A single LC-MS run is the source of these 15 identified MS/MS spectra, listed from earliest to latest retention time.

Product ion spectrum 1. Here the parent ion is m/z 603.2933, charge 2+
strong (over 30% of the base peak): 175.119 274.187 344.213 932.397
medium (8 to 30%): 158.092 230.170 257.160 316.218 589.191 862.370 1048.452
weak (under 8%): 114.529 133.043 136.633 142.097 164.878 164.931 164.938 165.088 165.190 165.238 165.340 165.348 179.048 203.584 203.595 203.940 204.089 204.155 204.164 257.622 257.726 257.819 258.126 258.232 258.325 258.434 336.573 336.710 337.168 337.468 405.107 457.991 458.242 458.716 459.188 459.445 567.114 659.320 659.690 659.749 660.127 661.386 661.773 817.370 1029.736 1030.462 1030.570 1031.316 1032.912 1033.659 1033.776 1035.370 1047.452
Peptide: (tmt)-NPSC(cam)EDVR, probability 0.95
Modified residues: a TMT 6/10/11-plex tag on the N-terminus and carbamidomethylation on C4; Calculated monoisotopic mass: 1204.5709 Da; Cleavages seen: 4 of 7; Order not shown by the fragments: P2-E5
Matched peaks: {"y2": 274.187, "b6": 932.397, "y1": 175.119, "b1": 344.213, "cleaved tag": 230.170, "a1": 316.218, "y7": 862.370, "y2-NH3": 257.160, "y1-NH3": 158.092, "int PSC(cam)ED": 589.191, "imm(C(cam))": 133.043, "int C(cam)ED": 405.107, "b5": 817.370}

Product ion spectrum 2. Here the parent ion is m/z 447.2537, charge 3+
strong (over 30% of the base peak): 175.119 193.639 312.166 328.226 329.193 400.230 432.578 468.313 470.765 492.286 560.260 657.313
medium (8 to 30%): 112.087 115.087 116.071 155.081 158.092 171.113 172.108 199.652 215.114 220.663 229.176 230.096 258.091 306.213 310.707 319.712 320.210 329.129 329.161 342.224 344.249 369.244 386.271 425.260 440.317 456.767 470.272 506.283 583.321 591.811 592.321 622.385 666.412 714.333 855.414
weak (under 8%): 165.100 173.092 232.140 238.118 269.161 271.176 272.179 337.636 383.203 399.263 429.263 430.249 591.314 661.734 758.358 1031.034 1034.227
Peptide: (tmt)-RVPTPC(cam)APGR, probability 0.99
Modified residues: a TMT 6/10/11-plex tag on the N-terminus and carbamidomethylation on C6; Calculated monoisotopic mass: 1338.7393 Da; Cleavages seen: 9 of 9; Order not shown by the fragments: none
Matched peaks: {"y6": 657.313, "b2-NH3": 468.313, "y1": 175.119, "y5": 560.260, "b1++": 193.639, "b6++": 470.765, "y3": 329.193, "y3-NH3": 312.166, "y4": 400.230, "y6++": 329.161, "y1-NH3": 158.092, "b4-NH3": 666.412, "imm(R-NH3)": 112.087, "y8": 855.414, "b7++": 506.283, "int PC(cam)": 258.091, "int PC(cam)A": 329.129, "b4++": 342.224, "int PC(cam)-CO": 230.096, "b1": 386.271, "int PG": 155.081, "y2-NH3": 215.114, "b9++": 583.321, "y3++": 165.100, "y4-NH3": 383.203, "y7": 758.358, "y2": 232.140}

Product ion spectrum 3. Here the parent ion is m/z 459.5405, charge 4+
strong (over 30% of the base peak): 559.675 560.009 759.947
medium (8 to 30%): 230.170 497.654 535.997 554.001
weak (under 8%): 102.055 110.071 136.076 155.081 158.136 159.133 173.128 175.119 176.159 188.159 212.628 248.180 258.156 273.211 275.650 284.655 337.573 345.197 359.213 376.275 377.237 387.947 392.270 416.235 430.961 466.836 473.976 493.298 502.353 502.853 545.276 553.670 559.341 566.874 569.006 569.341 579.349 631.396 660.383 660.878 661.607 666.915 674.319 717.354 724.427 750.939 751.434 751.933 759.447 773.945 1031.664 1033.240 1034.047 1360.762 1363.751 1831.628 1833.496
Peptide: (tmt)-DAEEAK(tmt)K(tmt)K(tmt), probability 0.90
Modified residues: a TMT 6/10/11-plex tag on the N-terminus, a TMT 6/10/11-plex tag on K6, a TMT 6/10/11-plex tag on K7 and a TMT 6/10/11-plex tag on K8; Calculated monoisotopic mass: 1834.1335 Da; Cleavages seen: 5 of 7; Order not shown by the fragments: A5-K7
Matched peaks: {"cleaved tag": 230.170, "y7+++": 497.654, "b1": 345.197, "y1": 376.275, "y4+++": 387.947, "b3": 545.276, "b4": 674.319, "y5+++": 430.961, "imm(E)": 102.055, "b2": 416.235, "y6+++": 473.976}

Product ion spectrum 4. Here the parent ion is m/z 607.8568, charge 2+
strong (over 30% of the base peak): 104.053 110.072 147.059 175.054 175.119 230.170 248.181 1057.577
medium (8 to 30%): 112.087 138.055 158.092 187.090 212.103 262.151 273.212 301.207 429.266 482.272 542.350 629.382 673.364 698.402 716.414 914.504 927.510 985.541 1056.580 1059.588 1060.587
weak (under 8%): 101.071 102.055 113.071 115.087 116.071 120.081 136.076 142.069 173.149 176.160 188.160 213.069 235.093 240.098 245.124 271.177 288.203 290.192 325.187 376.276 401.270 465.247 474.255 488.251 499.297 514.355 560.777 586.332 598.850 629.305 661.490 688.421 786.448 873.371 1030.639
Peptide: (tmt)-AQISSPNLR, probability 0.99
Modified residues: a TMT 6/10/11-plex tag on the N-terminus; Calculated monoisotopic mass: 1213.6982 Da; Cleavages seen: 7 of 8; Order not shown by the fragments: P6-N7
Matched peaks: {"cleaved tag": 230.170, "y1": 175.119, "b2": 429.266, "b5": 716.414, "b1": 301.207, "b7": 927.510, "b4": 629.382, "y4-NH3": 482.272, "y1-NH3": 158.092, "a1": 273.212, "y6": 673.364, "y8": 914.504, "b3": 542.350, "imm(R-NH3)": 112.087, "b5-H2O": 698.402, "y7": 786.448, "y4": 499.297, "a3": 514.355, "y2-NH3": 271.177, "y2": 288.203, "a5": 688.421, "y5": 586.332, "a2": 401.270, "int PNL": 325.187, "imm(Q)": 101.071, "prec-H2O++": 598.850}

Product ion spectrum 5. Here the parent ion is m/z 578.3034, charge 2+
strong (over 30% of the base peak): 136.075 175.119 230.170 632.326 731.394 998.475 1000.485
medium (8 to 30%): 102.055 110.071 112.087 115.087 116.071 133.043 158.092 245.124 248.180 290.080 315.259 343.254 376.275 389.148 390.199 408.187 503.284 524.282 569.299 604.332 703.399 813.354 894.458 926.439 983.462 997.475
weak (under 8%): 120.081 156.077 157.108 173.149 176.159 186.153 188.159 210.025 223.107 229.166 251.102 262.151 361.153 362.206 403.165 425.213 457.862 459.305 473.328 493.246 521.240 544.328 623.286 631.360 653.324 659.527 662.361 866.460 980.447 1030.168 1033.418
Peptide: (tmt)-IC(cam)EVYSR, probability 0.99
Modified residues: a TMT 6/10/11-plex tag on the N-terminus and carbamidomethylation on C2; Calculated monoisotopic mass: 1154.5957 Da; Cleavages seen: 6 of 6; Order not shown by the fragments: none
Matched peaks: {"cleaved tag": 230.170, "y1": 175.119, "b3": 632.326, "imm(Y)": 136.075, "b4": 731.394, "y6": 813.354, "y1-NH3": 158.092, "y4": 524.282, "b1": 343.254, "y2-NH3": 245.124, "int C(cam)E": 290.080, "b2": 503.284, "a1": 315.259, "imm(R-NH3)": 112.087, "a3": 604.332, "int C(cam)EV": 389.148, "b5": 894.458, "a4": 703.399, "imm(E)": 102.055, "y3-NH3": 408.187, "prec-H2O++": 569.299, "imm(C(cam))": 133.043, "y2": 262.151, "y5": 653.324, "y3": 425.213, "int YS": 251.102, "a5": 866.460, "int YS-CO": 223.107, "y1-H2O": 157.108}

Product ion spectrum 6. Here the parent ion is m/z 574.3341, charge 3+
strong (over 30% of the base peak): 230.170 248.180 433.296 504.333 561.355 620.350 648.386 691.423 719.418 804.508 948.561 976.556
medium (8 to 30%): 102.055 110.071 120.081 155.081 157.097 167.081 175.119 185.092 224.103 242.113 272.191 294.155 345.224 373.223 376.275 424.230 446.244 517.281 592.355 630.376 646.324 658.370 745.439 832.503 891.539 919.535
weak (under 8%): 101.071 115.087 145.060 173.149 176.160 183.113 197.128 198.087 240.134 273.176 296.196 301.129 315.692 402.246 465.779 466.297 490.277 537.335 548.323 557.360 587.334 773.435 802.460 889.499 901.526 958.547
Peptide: (ac)-AGPRPVVLSGPSGAGK(tmt), probability 0.99
Modified residues: acetylation on the N-terminus and a TMT 6/10/11-plex tag on K16; Calculated monoisotopic mass: 1719.9835 Da; Cleavages seen: 11 of 15; Order not shown by the fragments: A1-R4, P5-V6
Matched peaks: {"y2": 433.296, "b7": 719.418, "cleaved tag": 230.170, "y4": 561.355, "y5": 648.386, "b10": 976.556, "y3": 504.333, "a10": 948.561, "a7": 691.423, "b6": 620.350, "a8": 804.508, "y1": 376.275, "a9": 891.539, "int PS-CO": 157.097, "b8": 832.503, "int SGP-H2O": 224.103, "b9": 919.535, "int GP": 155.081, "int PS": 185.092, "y6++": 373.223, "y6": 745.439, "int SGP": 242.113, "int PS-H2O": 167.081, "b4": 424.230, "a6": 592.355, "y5-H2O": 630.376, "b9-H2O": 901.526, "b10-H2O": 958.547, "y7": 802.460, "y8": 889.499, "int SG": 145.060, "y5-H2O++": 315.692, "int PVV": 296.196, "int PV": 197.128, "a3": 240.134}

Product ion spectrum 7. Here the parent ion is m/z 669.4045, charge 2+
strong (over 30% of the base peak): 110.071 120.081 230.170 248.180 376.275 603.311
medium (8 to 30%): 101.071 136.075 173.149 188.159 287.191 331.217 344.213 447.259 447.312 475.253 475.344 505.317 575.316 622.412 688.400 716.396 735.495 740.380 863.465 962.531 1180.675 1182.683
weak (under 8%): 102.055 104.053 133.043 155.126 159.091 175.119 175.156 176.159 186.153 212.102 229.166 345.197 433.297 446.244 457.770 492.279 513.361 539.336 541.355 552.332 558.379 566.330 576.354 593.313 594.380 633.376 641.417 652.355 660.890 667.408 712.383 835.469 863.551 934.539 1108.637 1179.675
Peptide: (tmt)-GGMQIFVK(tmt), probability 0.99
Modified residues: a TMT 6/10/11-plex tag on the N-terminus and a TMT 6/10/11-plex tag on K8; Calculated monoisotopic mass: 1336.7943 Da; Cleavages seen: 7 of 7; Order not shown by the fragments: none
Matched peaks: {"cleaved tag": 230.170, "y1": 376.275, "b4": 603.311, "imm(F)": 120.081, "b6": 863.465, "b5": 716.396, "y3": 622.412, "y2": 475.344, "b3": 475.253, "b7": 962.531, "a5": 688.400, "b2": 344.213, "a4": 575.316, "b1": 287.191, "imm(Q)": 101.071, "y4": 735.495, "a3": 447.259, "a6": 835.469, "y5": 863.551, "prec-NH3++": 660.890, "a7": 934.539, "imm(M)": 104.053}

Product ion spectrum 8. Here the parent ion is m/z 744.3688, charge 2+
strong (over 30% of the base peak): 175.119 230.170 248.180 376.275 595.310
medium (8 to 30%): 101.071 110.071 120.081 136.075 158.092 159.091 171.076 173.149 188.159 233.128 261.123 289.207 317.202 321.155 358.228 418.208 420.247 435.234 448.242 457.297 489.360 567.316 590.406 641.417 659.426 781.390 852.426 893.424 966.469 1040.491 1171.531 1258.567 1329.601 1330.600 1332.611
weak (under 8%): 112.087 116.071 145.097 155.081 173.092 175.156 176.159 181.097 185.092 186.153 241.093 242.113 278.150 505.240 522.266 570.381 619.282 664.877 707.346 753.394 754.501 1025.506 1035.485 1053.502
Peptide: (tmt)-SMFWANSPYR, probability 0.99
Modified residues: a TMT 6/10/11-plex tag on the N-terminus; Calculated monoisotopic mass: 1486.7230 Da; Cleavages seen: 8 of 9; Order not shown by the fragments: P8-Y9
Matched peaks: {"cleaved tag": 230.170, "y1": 175.119, "b3": 595.310, "y3-NH3": 418.208, "imm(F)": 120.081, "b1": 317.202, "imm(W)": 159.091, "b5": 852.426, "b4": 781.390, "b2": 448.242, "imm(Y)": 136.075, "int PY-CO": 233.128, "a1": 289.207, "b6": 966.469, "y3": 435.234, "y9": 1171.531, "y7": 893.424, "y2-NH3": 321.155, "a3": 567.316, "y8": 1040.491, "int PY": 261.123, "y1-NH3": 158.092, "a2": 420.247, "y6": 707.346, "a4": 753.394, "b7": 1053.502, "y4-NH3": 505.240, "imm(R-NH3)": 112.087, "y4": 522.266, "b7-H2O": 1035.485, "y5-NH3": 619.282, "a7": 1025.506, "int SP": 185.092}

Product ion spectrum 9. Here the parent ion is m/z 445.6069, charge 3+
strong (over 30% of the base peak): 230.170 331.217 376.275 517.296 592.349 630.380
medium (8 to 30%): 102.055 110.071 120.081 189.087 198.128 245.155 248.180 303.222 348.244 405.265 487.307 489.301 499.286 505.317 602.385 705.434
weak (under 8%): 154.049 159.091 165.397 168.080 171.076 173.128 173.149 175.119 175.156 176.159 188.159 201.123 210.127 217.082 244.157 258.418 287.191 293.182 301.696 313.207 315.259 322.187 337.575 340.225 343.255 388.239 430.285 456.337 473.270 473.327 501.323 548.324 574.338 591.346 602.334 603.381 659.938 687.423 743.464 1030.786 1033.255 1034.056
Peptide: (tmt)-TWLLSEK(tmt), probability 0.99
Modified residues: a TMT 6/10/11-plex tag on the N-terminus and a TMT 6/10/11-plex tag on K7; Calculated monoisotopic mass: 1333.8011 Da; Cleavages seen: 6 of 6; Order not shown by the fragments: none
Matched peaks: {"b2": 517.296, "y1": 376.275, "y3": 592.349, "b3": 630.380, "cleaved tag": 230.170, "b1": 331.217, "y2": 505.317, "a2": 489.301, "a3": 602.385, "int SE-CO": 189.087, "b2-H2O": 499.286, "imm(E)": 102.055, "a1": 303.222, "y4": 705.434, "y2-H2O": 487.307, "y2-H2O++": 244.157, "b4": 743.464, "y3-H2O": 574.338, "int SE": 217.082, "imm(W)": 159.091, "y4-H2O": 687.423, "int LS": 201.123, "int LS-CO": 173.128}

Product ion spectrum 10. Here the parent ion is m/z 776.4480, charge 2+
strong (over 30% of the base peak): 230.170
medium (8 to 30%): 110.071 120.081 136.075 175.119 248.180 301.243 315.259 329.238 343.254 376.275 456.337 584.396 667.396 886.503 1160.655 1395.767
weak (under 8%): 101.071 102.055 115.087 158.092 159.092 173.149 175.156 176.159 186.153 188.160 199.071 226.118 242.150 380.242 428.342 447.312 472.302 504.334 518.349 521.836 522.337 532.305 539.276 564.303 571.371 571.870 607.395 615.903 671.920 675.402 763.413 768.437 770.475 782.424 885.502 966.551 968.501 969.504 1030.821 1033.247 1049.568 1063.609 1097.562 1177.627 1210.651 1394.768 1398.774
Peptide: (tmt)-LLQWDYQK(tmt), probability 0.99
Modified residues: a TMT 6/10/11-plex tag on the N-terminus and a TMT 6/10/11-plex tag on K8; Calculated monoisotopic mass: 1550.8863 Da; Cleavages seen: 7 of 7; Order not shown by the fragments: none
Matched peaks: {"cleaved tag": 230.170, "b1": 343.254, "y1": 376.275, "a1": 315.259, "y3": 667.396, "b2": 456.337, "b3": 584.396, "imm(Y)": 136.075, "b5": 885.502, "y2": 504.334, "y4": 782.424, "imm(Q)": 101.071, "y5": 968.501, "imm(W)": 159.092, "b4": 770.475, "a2": 428.342}

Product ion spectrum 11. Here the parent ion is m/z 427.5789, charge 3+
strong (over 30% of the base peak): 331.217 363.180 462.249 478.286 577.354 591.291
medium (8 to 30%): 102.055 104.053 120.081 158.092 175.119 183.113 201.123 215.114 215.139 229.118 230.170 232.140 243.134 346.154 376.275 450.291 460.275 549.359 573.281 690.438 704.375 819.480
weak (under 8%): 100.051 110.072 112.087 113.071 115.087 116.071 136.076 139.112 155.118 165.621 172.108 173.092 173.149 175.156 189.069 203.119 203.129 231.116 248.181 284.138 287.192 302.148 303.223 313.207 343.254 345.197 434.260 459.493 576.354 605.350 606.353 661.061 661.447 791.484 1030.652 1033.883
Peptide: (tmt)-TFVLEVMGR, probability 0.99
Modified residues: a TMT 6/10/11-plex tag on the N-terminus; Calculated monoisotopic mass: 1279.7161 Da; Cleavages seen: 8 of 8; Order not shown by the fragments: none
Matched peaks: {"b2": 478.286, "b3": 577.354, "y4": 462.249, "y3": 363.180, "b1": 331.217, "y5": 591.291, "y1": 175.119, "cleaved tag": 230.170, "a3": 549.359, "y2": 232.140, "y2-NH3": 215.114, "a2": 450.291, "imm(E)": 102.055, "y1-NH3": 158.092, "b4": 690.438, "y3-NH3": 346.154, "imm(M)": 104.053, "y5-H2O": 573.281, "y6": 704.375, "imm(F)": 120.081, "int LE": 243.134, "b5": 819.480, "b2-H2O": 460.275, "int EV-CO": 201.123, "int EV": 229.118, "int LE-CO": 215.139, "int VM-CO": 203.119, "a1": 303.223, "imm(R-NH3)": 112.087, "int MG": 189.069, "int VM": 231.116, "a5": 791.484}

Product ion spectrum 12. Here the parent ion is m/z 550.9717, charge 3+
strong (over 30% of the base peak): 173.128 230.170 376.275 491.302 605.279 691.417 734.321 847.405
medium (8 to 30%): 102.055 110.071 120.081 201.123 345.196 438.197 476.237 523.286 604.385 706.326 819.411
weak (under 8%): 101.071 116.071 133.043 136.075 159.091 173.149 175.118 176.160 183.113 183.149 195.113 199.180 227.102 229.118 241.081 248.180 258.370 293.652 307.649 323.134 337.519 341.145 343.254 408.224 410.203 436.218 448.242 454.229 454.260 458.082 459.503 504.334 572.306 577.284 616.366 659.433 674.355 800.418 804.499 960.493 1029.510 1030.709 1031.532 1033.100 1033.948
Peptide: (tmt)-DMEELLSLDK(tmt), probability 0.99
Modified residues: a TMT 6/10/11-plex tag on the N-terminus and a TMT 6/10/11-plex tag on K10; Calculated monoisotopic mass: 1649.8952 Da; Cleavages seen: 9 of 9; Order not shown by the fragments: none
Matched peaks: {"b4": 734.321, "y1": 376.275, "y2": 491.302, "cleaved tag": 230.170, "b3": 605.279, "y4": 691.417, "b5": 847.405, "int LS-CO": 173.128, "a4": 706.326, "y3": 604.385, "imm(E)": 102.055, "b2": 476.237, "b1": 345.196, "int LS": 201.123, "a5": 819.411, "a3": 577.284, "int LS-H2O": 183.113, "b7-H2O": 1029.510, "a2": 448.242, "b6": 960.493, "y5": 804.499, "int LD": 229.118}

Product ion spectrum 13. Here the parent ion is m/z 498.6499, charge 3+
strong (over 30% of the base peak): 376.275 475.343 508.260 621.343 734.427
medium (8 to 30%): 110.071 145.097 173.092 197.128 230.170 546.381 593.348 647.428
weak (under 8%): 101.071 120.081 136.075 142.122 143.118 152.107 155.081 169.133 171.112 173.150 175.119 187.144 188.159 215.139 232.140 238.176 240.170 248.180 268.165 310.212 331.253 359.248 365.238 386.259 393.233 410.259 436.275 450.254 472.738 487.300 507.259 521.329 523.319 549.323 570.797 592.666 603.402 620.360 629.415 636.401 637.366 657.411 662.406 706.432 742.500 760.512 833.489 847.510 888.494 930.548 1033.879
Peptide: (tmt)-YDILLTAVK(tmt), probability 0.99
Modified residues: a TMT 6/10/11-plex tag on the N-terminus and a TMT 6/10/11-plex tag on K9; Calculated monoisotopic mass: 1492.9271 Da; Cleavages seen: 8 of 8; Order not shown by the fragments: none
Matched peaks: {"b2": 508.260, "b3": 621.343, "y1": 376.275, "y2": 475.343, "b4": 734.427, "cleaved tag": 230.170, "y3": 546.381, "y4": 647.428, "int TA-CO": 145.097, "int LT-H2O": 197.128, "a3": 593.348, "int TA": 173.092, "b5": 847.510, "b1": 393.233, "a4": 706.432, "int AV-CO": 143.118, "b6-H2O": 930.548, "imm(Y)": 136.075, "int LT": 215.139, "y5": 760.512, "int LT-CO": 187.144, "int TA-H2O": 155.081, "a1": 365.238, "y5-H2O": 742.500, "y1-NH3": 359.248, "y4-H2O": 629.415, "int AV": 171.112, "y2++": 238.176}

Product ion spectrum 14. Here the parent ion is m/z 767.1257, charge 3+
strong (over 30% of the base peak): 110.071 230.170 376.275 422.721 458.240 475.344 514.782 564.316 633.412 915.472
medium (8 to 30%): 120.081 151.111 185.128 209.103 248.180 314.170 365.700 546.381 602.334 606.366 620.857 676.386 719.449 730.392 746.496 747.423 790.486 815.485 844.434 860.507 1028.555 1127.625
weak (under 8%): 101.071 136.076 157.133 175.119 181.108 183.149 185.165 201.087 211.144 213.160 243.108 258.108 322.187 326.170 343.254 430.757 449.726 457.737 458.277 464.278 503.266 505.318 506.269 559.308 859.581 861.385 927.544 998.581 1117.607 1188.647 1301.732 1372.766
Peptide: (tmt)-GESVQNALVLAELLSAVK(tmt), probability 0.99
Modified residues: a TMT 6/10/11-plex tag on the N-terminus and a TMT 6/10/11-plex tag on K18; Calculated monoisotopic mass: 2298.3564 Da; Cleavages seen: 13 of 17; Order not shown by the fragments: G1-S3, L10-E12
Matched peaks: {"y1": 376.275, "y2": 475.344, "cleaved tag": 230.170, "y4": 633.412, "b7": 915.472, "b8": 1028.555, "y3": 546.381, "y5": 746.496, "b9": 1127.625, "b5": 730.392, "b4": 602.334, "b6": 844.434, "int LAE": 314.170, "imm(Q)": 101.071, "y6": 859.581, "b3": 503.266, "y17-NH3++": 998.581}
Likely co-fragmented peptide: (tmt)-VEFAALQEALAHALTEK(tmt)/3 at m/z 767.11, with b2 458.277, y2 505.318, y3 606.366, b4 676.386, y4 719.449, b5 747.423, y5 790.486, b6 860.507, y6 927.544, b8 1117.607, b9 1188.647, b10 1301.732, b11 1372.766

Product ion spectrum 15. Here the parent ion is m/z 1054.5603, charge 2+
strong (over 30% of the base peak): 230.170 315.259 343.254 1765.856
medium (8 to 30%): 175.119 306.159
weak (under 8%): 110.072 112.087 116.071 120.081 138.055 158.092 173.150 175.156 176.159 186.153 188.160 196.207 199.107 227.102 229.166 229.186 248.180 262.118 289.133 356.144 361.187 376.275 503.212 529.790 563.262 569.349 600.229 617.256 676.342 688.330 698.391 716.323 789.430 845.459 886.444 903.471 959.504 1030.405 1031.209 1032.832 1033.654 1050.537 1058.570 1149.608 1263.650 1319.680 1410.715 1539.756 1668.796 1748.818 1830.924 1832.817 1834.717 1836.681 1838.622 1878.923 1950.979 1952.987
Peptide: (tmt)-IPEEFNVFNLIQEMR, probability 0.90
Modified residues: a TMT 6/10/11-plex tag on the N-terminus; Calculated monoisotopic mass: 2107.0975 Da; Cleavages seen: 13 of 14; Order not shown by the fragments: Q12-E13
Matched peaks: {"cleaved tag": 230.170, "a1": 315.259, "y14": 1765.856, "b1": 343.254, "y1": 175.119, "y2": 306.159, "y8": 1050.537, "imm(F)": 120.081, "int PE": 227.102, "y11": 1410.715, "int PEE": 356.144, "b6": 959.504, "y12": 1539.756, "int PE-CO": 199.107, "y10": 1263.650, "int FN": 262.118, "b4": 698.391, "int PEEFNV": 716.323, "y7": 903.471, "y14-NH3": 1748.818, "y4": 563.262, "b7": 1058.570, "int PEEFN": 617.256, "int PEEF": 503.212, "y9": 1149.608, "y6": 789.430, "y1-NH3": 158.092, "y5": 676.342, "b9": 1319.680, "b5": 845.459, "y13": 1668.796, "y2-NH3": 289.133, "b3": 569.349, "int FNV": 361.187, "imm(R-NH3)": 112.087, "y7-NH3": 886.444}

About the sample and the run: Organism: Mus musculus. Experimental condition: material: primary lung fibroblasts; tmt channels: control, hypoosmotic, hyperosmotic, low temperature, high temperature (duplicates) mixed in one run. Proteolysis was carried out with trypsin. Spectra from Q Exactive, fragmentation method HCD.